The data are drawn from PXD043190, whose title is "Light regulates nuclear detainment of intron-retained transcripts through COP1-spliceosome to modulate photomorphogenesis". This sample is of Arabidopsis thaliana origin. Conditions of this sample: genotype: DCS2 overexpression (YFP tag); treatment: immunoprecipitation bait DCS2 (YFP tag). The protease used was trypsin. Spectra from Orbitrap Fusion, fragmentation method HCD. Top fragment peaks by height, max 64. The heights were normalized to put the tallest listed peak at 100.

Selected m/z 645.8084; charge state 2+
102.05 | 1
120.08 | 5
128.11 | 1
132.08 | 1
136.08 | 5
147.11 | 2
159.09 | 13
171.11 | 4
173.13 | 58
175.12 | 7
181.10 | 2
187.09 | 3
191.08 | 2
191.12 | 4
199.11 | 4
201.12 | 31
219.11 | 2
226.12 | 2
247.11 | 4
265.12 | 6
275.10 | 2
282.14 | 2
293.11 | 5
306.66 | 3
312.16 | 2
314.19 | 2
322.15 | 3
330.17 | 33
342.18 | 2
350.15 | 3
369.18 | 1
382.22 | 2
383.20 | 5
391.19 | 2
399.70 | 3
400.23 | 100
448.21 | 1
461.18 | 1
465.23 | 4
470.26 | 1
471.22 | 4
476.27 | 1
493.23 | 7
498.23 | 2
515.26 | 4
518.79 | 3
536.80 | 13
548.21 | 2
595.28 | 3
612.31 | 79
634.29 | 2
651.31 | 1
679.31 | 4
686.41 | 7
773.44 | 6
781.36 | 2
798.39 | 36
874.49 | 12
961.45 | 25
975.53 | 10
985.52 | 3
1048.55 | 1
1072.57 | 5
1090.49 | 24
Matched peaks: y1 +R (175.12); y3 +PQ (400.23); y4 +D (515.26); y5 +P (612.31); y5^2+ (306.66); y6 +W (798.39); y6^2+ (399.70); y7 +Y (961.45); y8 +E (1090.49); b2 +SI (201.12); b3 +E (330.17); b4 +Y (493.23); b5 +W (679.31); y3-H2O (382.22); y3-NH3 (383.20); y4-NH3 (498.23); y5-NH3 (595.28); y6-NH3 (781.36); y6-NH3^2+ (391.19); b3-H2O (312.16); a2 (173.13); a4 (465.23); a5 (651.31); internal PQ (226.12); internal EY-CO (265.12); internal EY-H2O (275.10); internal EY (293.11); internal YW-CO (322.15); internal YW (350.15); Imm-E (102.05); Imm-Y (136.08); Imm-W (159.09)
Ranked matches:
* SIEYWPDPQR (0.99)
PTMs: none
Formula: C59H83N15O18
Monoisotopic mass: 1289.6041 Da
Precursor error: -1.4 ppm
Bonds covered: 7 of 9
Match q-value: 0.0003
Measured neutral mass: 1289.602 Da
Cleavage: one end was not made by the enzyme
Residues the ladder does not order: S1-I2, P8-Q9